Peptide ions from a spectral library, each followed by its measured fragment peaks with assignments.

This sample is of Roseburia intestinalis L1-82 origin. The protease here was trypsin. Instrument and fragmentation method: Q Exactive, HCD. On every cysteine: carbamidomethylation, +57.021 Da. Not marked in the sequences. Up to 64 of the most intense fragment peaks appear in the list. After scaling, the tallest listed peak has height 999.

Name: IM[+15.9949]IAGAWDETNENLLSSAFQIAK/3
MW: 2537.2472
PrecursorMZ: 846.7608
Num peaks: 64
175.119 214
180.102 672
183.113 104
183.149 131
185.128 102 internal IA
185.165 98
187.144 127
197.128 159 b(2)-64
199.180 311 internal LL-28
200.139 243 y(2)-18
201.123 192 y(2)-17
211.144 112
213.087 127
213.160 91
215.139 138
216.098 190 internal TN
218.150 262 y(2)
226.082 156 internal NE-18
226.118 92
227.102 121
227.175 242 internal LL
228.098 94
228.134 153 internal NL
229.118 144
233.131 94 a(2)
242.150 162 internal QI
243.134 115
244.091 265 internal NE
245.077 184 internal DE
261.126 999 b(2)
276.134 205 internal FQ
302.113 92 internal WD
313.187 90 internal QIA
326.243 91
328.114 94
331.234 288 y(3)
332.164 111 internal M[+15.9949]IA
341.218 87 internal NLL
347.171 136 internal AFQ
358.136 104 internal NEN
374.210 399 b(3)
393.176 99 internal SSAF
434.204 89 internal SAFQ
442.157 89
442.266 106 y(4)-17
445.248 169 b(4)
459.292 168 y(4)
460.222 166
503.282 123
509.307 122 b(6)-64
545.312 96 a(6)
573.305 263 b(6)
606.363 197 y(5)
634.315 137
677.399 173 y(6)
759.387 181 b(7)
764.428 326 y(7)
787.427 97
851.461 893 y(8)
858.469 108
964.545 680 y(9)
1003.446 92 b(9)
1077.631 189 y(10)
1191.676 125 y(11)
ID confidence: 99%

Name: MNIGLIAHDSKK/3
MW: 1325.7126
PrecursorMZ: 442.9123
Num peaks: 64
92.138 106
101.071 80
102.055 85
104.053 999 imm(M)
104.057 31
110.072 265 imm(H)
115.087 37
120.081 221
125.071 28
129.102 580 y(1)-18
130.065 27
130.086 217 y(1)-17
136.076 178
139.086 25
141.102 33
143.118 88 internal IG-28
147.113 377 y(1)
148.061 26
149.023 79
155.118 34
157.134 44
171.113 146 internal IG
173.129 28
175.119 128
183.113 83
185.164 155
197.128 26
199.180 70
200.139 430 internal NI-28
201.069 247
213.160 30
216.134 71 internal SK
228.134 118 internal NI
229.064 125 b(2)-17
246.090 340 b(2)
249.160 31
253.093 101 internal HD
275.207 33 y(2)
284.197 129 internal IGL
285.155 79 internal NIG
307.666 74 y(5)^2+
324.130 38 internal AHD
343.184 40 y(6)^2+
352.852 24
352.871 188
362.239 91 y(3)
375.707 31
385.272 24
399.727 115 y(7)^2+
456.270 28 y(8)^2+
461.242 25
468.220 31 internal HDSK
477.266 109 y(4)
484.779 238 y(9)^2+
539.257 35
541.321 39 y(10)^2+
596.311 30 y(5)-18
607.319 31
614.324 129 y(5)
622.402 35
685.363 213 y(6)
798.446 143 y(7)
968.549 121 y(9)
1092.817 25
ID confidence: 99%

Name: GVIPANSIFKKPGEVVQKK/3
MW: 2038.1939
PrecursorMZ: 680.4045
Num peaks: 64
141.102 118 internal PA-28
147.113 80 y(1)
157.097 218 b(2)
169.097 148 internal PA
173.128 46
225.159 67
228.134 37 internal VQ
239.150 64
240.134 82
257.160 37 internal QK
257.197 66 y(2)-18
270.181 113 b(3)
273.119 28 internal ANS
275.208 125 y(2)
276.170 87 internal FK
283.140 203 internal PAN
284.124 43 internal PGE
315.166 47 internal NSI
351.202 30
352.161 112
370.172 178 internal PANS
383.192 55 internal PGEV
385.255 39 y(3)-18
386.238 52 y(3)-17
403.266 78 y(3)
442.763 138 y(8)^2+
455.261 73
465.246 128
482.261 40 internal PGEVV
483.255 91 internal PANSI
502.334 56 y(4)
506.811 31 y(9)^2+
558.331 32
585.007 54
590.680 240 y(16)^3+
591.015 296 y(16)^3+ isotope
601.402 41 y(5)
610.316 34 internal PGEVVQ
612.313 34
628.375 40 y(17)^3+
630.325 45 internal PANSIF
644.391 53 y(11)^2+
738.411 82
744.450 48 y(13)^2+
748.416 56
758.419 74
787.464 55 y(7)
801.471 112 y(14)^2+
812.463 121
821.469 33
821.972 41
836.990 124 y(15)^2+
866.509 59 y(8)-18
876.513 45 y(16)-18^2+
877.008 88 y(16)-17^2+
884.519 440 y(8)
885.518 999 y(16)^2+
942.060 59 y(17)^2+
942.560 75 y(17)^2+ isotope
1012.614 112 y(9)
1140.710 57 y(10)
1287.778 130 y(11)
1367.767 37
1495.828 33
ID confidence: 99%

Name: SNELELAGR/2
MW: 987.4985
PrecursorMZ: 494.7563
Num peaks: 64
70.066 154
72.081 611
74.061 131
84.045 163 imm(E-18)
84.081 358
86.097 999 imm(L/I)
87.056 74 imm(N)
88.040 57
92.138 65
101.071 77
102.055 180 imm(E)
104.053 56
110.072 60
115.050 134
120.081 274
129.102 525
130.086 138
136.076 366
141.102 64
143.118 65
147.113 188
157.061 211
158.092 75 y(1)-17
167.045 54
169.134 50
174.087 92 a(2)
175.119 212 y(1)
183.113 65
185.055 243 b(2)-17
185.165 43
187.144 48
197.128 62
200.139 46
201.123 581
202.082 621 b(2)
207.113 66
215.114 66 y(2)-17
215.139 58 internal EL-28
218.150 77
223.107 59
229.118 143
232.140 150 y(2)
233.131 70
243.134 79 internal EL
244.092 74 internal NE
286.103 56
286.151 43 y(3)-17
303.177 205 y(3)
303.214 52
313.114 42 b(3)-18
314.097 230 b(3)-17
331.124 262 b(3)
381.176 102
399.187 152
416.261 394 y(4)
427.182 51 b(4)-17
527.292 98 y(5)-18
545.304 623 y(5)
563.299 54
658.387 389 y(6)
735.345 81
769.419 57 y(7)-18
787.429 256 y(7)
849.388 74
ID confidence: 99%

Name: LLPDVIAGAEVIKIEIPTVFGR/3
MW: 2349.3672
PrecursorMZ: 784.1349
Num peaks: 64
171.113 141
173.128 69
175.119 154 y(1)
181.097 66
183.113 67
183.149 127
185.092 188
185.128 74
185.165 269
187.144 76
197.128 66
199.180 581 a(2)
201.087 72
201.123 137
211.144 129
213.087 999
213.159 217
215.139 118
217.082 113
217.136 77
227.175 223 b(2)
229.118 114
242.150 87 internal IAG
242.186 75
243.134 91
258.108 106 internal GAE
284.160 115
288.203 74
312.155 833 internal PDV
329.145 118 internal AGAE
338.692 70 y(6)^2+
357.176 166 internal GAEV
379.207 77 y(3)
383.192 96
397.244 138
425.240 219 internal LPDV
428.214 175
476.253 106
485.790 66
486.291 78
486.793 79
496.277 142 internal PDVIA
541.297 124
617.337 116
645.367 70
676.377 648 y(6)
753.379 120
789.461 243 y(7)
814.974 95 y(15)^2+
850.490 204
850.991 270
852.447 111
858.477 65
907.035 177 y(17)^2+
918.504 361 y(8)
956.566 98 y(18)^2+
970.573 152
987.519 74
1031.588 387 y(9)
1062.610 108 y(20)^2+
1159.684 294 y(10)
1272.766 207 y(11)
1371.830 83 y(12)
1699.982 90 y(16)
ID confidence: 98%